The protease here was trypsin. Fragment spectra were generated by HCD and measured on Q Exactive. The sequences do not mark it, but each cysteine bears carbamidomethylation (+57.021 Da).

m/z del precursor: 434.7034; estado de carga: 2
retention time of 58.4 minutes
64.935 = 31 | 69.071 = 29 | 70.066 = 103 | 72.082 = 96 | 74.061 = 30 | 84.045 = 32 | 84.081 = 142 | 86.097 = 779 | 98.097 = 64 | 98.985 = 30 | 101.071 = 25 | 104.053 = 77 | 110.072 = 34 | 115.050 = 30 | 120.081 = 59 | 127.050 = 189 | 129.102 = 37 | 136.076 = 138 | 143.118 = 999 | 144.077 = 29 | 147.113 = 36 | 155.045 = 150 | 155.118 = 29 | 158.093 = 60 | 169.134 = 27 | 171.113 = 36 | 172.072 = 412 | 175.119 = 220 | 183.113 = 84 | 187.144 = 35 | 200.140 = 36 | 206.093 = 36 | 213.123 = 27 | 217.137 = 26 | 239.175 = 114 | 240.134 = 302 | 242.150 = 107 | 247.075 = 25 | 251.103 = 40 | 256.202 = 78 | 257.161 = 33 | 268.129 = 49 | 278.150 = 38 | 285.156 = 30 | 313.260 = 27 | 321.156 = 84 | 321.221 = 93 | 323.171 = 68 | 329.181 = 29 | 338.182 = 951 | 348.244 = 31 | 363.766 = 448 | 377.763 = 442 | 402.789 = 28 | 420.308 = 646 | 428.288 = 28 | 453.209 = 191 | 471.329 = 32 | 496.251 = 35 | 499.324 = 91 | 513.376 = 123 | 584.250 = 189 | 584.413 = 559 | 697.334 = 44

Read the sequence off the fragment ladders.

The 2+ precursor ion, m/z 434.7034, has neutral mass 867.392 Da.

y ions: C-terminus first, starting mass water plus a proton (19.018):
y1 175.119: +156.101 = R
y2 338.182: +163.063 = Y
y3 453.209: +115.027 = D
y4 584.250: +131.041 = M
y5 697.334: +113.084 = L/I
What is left from the last y ion to MH+: 171.07 = a gap that could be G + N

Take a proton (1.007) as the start and read the b series from the N-terminus:
b2 172.072: +171.065 = a gap that could be G + N
b3 285.156: +113.084 = L/I

Together the steps give (171.065 Da)LMDYR, with each open stretch written as its mass. Leu and Ile weigh the same, so both are written L.

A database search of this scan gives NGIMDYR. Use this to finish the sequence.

- NG: calculated 171.064, observed 171.065
Peptide mass: 867.391 Da (calculated).

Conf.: probable, 95%
Peak assignments: 175.119 is y(1), 338.182 is y(2), 453.209 is y(3), 584.250 is y(4), 697.334 is y(5), 172.072 is b(2), 285.156 is b(3), 158.093 is y(1)-NH3, 321.156 is y(2)-NH3, 155.045 is b(2)-NH3, 268.129 is b(3)-NH3, 144.077 is a(2), 257.161 is a(3), 86.097 is L/I immonium, 104.053 is M immonium, 136.076 is Y immonium